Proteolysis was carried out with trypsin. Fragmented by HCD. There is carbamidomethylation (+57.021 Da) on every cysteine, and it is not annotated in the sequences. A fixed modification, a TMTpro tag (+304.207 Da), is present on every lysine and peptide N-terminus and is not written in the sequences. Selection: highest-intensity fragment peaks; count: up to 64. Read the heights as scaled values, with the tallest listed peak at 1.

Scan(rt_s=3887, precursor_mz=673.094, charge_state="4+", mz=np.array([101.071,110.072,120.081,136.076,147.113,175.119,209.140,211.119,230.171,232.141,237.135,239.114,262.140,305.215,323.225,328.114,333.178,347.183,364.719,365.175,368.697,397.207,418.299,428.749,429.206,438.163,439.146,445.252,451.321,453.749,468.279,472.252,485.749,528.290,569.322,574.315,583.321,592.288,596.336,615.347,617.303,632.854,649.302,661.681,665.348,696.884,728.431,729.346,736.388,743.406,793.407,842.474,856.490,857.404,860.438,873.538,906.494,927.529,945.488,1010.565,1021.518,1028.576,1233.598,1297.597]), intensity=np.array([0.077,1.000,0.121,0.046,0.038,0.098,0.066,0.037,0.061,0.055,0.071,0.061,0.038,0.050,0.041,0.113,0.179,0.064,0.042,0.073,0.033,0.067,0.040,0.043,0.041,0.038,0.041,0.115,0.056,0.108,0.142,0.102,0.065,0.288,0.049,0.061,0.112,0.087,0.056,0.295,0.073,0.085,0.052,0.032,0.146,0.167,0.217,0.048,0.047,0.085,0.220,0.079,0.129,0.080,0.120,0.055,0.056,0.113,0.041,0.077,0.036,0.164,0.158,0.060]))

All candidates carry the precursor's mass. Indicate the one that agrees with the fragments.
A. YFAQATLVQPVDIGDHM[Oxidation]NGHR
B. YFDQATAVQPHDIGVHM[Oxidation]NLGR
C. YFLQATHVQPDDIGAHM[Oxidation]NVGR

YFLQATHVQPDDIGAHM[Oxidation]NVGR, labeled C.

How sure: secure, 99%
Fragment annotation: 110.07 [immonium H], 615.35 [b2], 528.29 [y5-CH4SO], 793.41 [y8-CH4SO], 728.43 [b3], 333.18 [y6-CH4SO++], 696.88 [b9++], 1028.58 [b6], 1233.60 [y12-CH4SO], 665.35 [y6-CH4SO], 468.28 [b1], 856.49 [b4], 120.08 [immonium F], 860.44 [b12++], 445.25 [y4], 328.11 [internal-PDD], 927.53 [b5], 583.32 [b7++], 453.75 [y9-CH4SO++], 175.12 [y1], 592.29 [y5], 632.85 [b8++], 857.40 [y8], 1010.57 [b6-H2O], 101.07 [immonium Q], 617.30 [y12-CH4SO++], 365.18 [y6++], 237.14 [internal-HV], 397.21 [y8-CH4SO++], 209.14 [internal-HV-CO], 485.75 [y9++], 239.11 [internal-TH], 574.32 [b7-H2O++], 1297.60 [y12], 906.49 [y9-CH4SO], 232.14 [y2], 649.30 [y12++], 305.22 [cleaved tag], 729.35 [y6], 736.39 [y7-CH4SO], 136.08 [immonium Y], 429.21 [y8++], 945.49 [b14++], 211.12 [internal-TH-CO], 1021.52 [y10-CH4SO]